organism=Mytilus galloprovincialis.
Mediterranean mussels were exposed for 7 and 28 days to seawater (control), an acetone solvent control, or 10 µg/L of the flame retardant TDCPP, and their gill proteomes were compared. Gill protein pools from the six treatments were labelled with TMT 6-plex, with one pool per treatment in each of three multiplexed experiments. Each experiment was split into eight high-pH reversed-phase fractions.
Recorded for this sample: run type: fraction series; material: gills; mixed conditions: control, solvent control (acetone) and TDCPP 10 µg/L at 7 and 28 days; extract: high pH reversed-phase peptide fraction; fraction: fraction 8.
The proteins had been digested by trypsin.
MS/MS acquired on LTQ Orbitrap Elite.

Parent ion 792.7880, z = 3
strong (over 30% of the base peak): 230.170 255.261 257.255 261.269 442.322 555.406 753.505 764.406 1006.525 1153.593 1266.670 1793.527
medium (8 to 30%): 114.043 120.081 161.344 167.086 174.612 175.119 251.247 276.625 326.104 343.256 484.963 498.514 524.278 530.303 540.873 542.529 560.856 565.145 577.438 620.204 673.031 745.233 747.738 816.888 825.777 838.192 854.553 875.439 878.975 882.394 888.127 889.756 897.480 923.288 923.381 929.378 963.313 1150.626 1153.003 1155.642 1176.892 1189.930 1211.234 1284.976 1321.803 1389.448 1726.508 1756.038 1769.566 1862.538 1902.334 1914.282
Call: [TMT6plex]-LVLPTTQQLFELSFLQNR 99%
PTMs: a TMT 6/10/11-plex tag on the N-terminus; Chemical formula: C107[13C]4H179N26[15N]O30; Calculated monoisotopic mass: 2375.3416 Da; Mass error: +0.3 ppm; Share of listed intensity explained: 31%; Protein match: ubiquitinyl hydrolase 1 (MGAL_10B006445, A0A8B6HE26); Taxon: Mytilus galloprovincialis
Fragment ions:
555.406 b3
1153.593 y9
1006.525 y8
442.322 b2
764.406 y6
230.170 tag ion
1266.670 y10
753.505 b5
120.081 Imm-F
343.256 b1
854.553 b6
175.119 y1
530.303 y4